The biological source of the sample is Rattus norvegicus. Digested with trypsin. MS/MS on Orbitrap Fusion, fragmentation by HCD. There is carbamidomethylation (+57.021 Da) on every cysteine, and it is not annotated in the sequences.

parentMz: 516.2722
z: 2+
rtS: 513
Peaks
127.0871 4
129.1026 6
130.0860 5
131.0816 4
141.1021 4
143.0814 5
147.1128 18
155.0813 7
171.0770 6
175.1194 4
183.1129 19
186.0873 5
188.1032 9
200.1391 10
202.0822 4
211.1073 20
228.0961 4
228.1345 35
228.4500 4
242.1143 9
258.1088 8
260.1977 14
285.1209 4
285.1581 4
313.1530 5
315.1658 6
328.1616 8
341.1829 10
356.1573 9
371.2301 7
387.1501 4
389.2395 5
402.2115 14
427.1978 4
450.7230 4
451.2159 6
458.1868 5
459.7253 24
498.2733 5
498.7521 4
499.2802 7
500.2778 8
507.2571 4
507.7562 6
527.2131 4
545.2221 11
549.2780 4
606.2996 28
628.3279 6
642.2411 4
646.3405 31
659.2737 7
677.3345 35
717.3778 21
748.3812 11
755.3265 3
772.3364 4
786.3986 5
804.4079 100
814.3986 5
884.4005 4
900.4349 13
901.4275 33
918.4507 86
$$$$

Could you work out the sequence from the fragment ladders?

The precursor ion at m/z 516.2722 carries charge 2+, so its neutral mass is 1030.530 Da.

Take water plus a proton (19.018) as the start and read the y series from the C-terminus:
y1 147.1128: +128.0950 = K
y2 260.1977: +113.0849 = L/I
y3 389.2395: +129.0418 = E
y5 646.3405: +257.1010 = a gap, perhaps A + W, or C(+57.02) + P, or E + Q
y6 717.3778: +71.0373 = A
y7 804.4079: +87.0301 = S
y8 918.4507: +114.0428 = N
From the end of the y ladder to the whole peptide (MH+): 113.09 = L/I

b-ion series, N-terminus onward, starting at 1.007 (a proton):
b2 228.1345: +227.1272 = a gap, perhaps A + R, or L/I + N, or Q + V
b3 315.1658: +87.0313 = S

Sequence with mass gaps: LNSA<gap 257.1010>ELK. I and L are not distinguished.

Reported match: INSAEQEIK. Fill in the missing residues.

EQ weighs 257.101, for the gap of 257.1010.
Calculated mass 1030.529 Da; observed 1030.530 Da.

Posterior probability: 0.99
Labelled peaks: 147.1128 = y1 | 260.1977 = y2 | 389.2395 = y3 | 646.3405 = y5 | 717.3778 = y6 | 804.4079 = y7 | 918.4507 = y8 | 459.7253 = y8 2+ | 228.1345 = b2 | 315.1658 = b3 | 129.1026 = y1-H2O | 130.0860 = y1-NH3 | 371.2301 = y3-H2O | 628.3279 = y5-H2O | 786.3986 = y7-H2O | 900.4349 = y8-H2O | 901.4275 = y8-NH3 | 450.7230 = y8-H2O 2+ | 451.2159 = y8-NH3 2+ | 211.1073 = b2-NH3 | 755.3265 = b7-NH3 | 200.1391 = a2 | 507.7562 = parent-NH3 2+ | 202.0822 = int(NS) | 258.1088 = int(EQ) | 387.1501 = int(EQE) | 458.1868 = int(AEQE)